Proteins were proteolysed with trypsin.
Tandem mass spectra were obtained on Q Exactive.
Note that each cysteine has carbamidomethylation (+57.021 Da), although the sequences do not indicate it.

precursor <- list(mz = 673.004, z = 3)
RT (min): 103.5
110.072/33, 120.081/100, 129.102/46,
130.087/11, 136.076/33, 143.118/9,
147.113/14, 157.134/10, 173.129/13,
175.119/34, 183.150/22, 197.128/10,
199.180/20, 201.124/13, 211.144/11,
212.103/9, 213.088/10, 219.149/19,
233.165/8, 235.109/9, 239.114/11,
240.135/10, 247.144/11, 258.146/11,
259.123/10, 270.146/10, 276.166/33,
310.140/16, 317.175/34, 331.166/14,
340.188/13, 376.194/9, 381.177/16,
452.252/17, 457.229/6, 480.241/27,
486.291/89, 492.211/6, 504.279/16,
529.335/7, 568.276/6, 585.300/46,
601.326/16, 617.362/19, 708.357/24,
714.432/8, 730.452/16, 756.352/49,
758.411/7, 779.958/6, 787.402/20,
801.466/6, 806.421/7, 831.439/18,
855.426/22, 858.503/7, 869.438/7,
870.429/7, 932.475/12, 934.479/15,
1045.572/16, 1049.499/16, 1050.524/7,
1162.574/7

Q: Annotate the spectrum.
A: 147.113 y1; 486.291 y4; 601.326 y5; 787.402 y6; 934.479 y7; 1049.499 y8; 1162.574 y9; 247.144 b2; 376.194 b3; 756.352 b7; 855.426 b8; 129.102 y1-H2O; 130.087 y1-NH3; 258.146 y2-H2O; 219.149 a2; 310.140 int. PPD; 340.188 int. PIE; 381.177 int. PPDA; 120.081 imm. F

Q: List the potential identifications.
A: FVEPPDAVLDFWDPIEK
Confidence: 0.99

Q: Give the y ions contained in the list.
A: y1, y4, y5, y6, y7, y8 and y9.

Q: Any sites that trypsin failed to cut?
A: The peptide contains none.

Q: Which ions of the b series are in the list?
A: b2, b3, b7 and b8.

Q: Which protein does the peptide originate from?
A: NADH dehydrogenase [ubiquinone] 1 beta subcomplex subunit 9 (409586, A0A7M7R5Y7), residues 93 to 109.